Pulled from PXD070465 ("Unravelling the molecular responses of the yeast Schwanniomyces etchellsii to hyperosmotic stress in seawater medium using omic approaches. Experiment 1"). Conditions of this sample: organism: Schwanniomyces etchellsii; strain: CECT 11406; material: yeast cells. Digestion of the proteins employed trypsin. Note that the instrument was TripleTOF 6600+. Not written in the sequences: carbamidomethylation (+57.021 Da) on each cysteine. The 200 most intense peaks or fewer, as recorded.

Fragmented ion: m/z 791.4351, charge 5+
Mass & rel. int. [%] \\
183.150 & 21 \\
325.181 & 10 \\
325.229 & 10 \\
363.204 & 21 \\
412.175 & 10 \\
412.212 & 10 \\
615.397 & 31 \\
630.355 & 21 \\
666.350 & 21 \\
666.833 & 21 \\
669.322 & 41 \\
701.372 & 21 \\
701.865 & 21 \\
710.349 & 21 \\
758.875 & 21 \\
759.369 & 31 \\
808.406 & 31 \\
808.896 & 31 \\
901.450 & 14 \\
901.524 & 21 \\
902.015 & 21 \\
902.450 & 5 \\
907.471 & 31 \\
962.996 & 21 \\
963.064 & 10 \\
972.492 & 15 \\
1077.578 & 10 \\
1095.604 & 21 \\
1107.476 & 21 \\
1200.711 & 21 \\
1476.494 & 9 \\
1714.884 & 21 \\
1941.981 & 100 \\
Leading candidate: IVKHALEIVNVLTEQNPIQVVVDAIVNSGPREDSTR
Confidence: 60%
Precursor neutral mass: 3952.139 Da
Fragment ions: 363.204 y3, 701.372 y13 2+, 758.875 y14 2+, 808.406 y15 2+, 1714.884 y16, 907.471 y17 2+, 1941.981 y18, 901.524 b16 2+, 962.996 y18-NH3 2+